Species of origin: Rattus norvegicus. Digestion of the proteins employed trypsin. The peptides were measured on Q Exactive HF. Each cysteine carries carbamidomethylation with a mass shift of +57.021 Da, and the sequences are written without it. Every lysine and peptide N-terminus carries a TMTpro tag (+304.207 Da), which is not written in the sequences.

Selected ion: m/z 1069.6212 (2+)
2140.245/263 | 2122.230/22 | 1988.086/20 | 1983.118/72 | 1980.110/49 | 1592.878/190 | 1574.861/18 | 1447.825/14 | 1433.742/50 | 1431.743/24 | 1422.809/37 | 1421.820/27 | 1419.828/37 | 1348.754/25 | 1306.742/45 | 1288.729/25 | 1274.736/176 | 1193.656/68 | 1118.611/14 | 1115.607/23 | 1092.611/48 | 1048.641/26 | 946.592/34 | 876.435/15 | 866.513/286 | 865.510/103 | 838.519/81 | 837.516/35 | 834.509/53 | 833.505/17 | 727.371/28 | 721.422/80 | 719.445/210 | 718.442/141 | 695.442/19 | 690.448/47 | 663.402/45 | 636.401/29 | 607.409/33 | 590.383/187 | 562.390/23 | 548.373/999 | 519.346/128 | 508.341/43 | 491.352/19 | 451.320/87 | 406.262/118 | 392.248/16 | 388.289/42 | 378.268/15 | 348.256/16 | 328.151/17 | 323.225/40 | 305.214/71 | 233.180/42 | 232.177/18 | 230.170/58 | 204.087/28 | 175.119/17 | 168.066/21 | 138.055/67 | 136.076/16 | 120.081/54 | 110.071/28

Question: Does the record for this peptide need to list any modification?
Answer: None to report.

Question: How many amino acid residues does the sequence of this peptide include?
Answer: Number of residues: 14.

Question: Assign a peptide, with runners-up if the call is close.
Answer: {"TLAQFPETLLGDPK": "99%"}

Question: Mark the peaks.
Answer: 548.373 (y2), 590.383 (b3), 718.442 (b4), 519.346 (b2), 406.262 (b1), 865.510 (b5), 451.320 (y1), 305.214 (whole tag), 120.081 (Imm-F), 690.448 (a4), 663.402 (y3), 837.516 (a5), 946.592 (y6), 562.390 (a3), 491.352 (a2), 833.505 (y5), 328.151 (internal-PET), 378.268 (a1)

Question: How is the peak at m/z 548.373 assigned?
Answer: m/z 548.373 represents y2, namely the last 2 residues (PK), charge 1+.

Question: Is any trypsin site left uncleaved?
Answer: Zero.

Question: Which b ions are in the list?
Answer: b1, b2, b3, b4 and b5.

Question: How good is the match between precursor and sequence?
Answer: The computed m/z is 1069.6213; the error is therefore -0.1 ppm.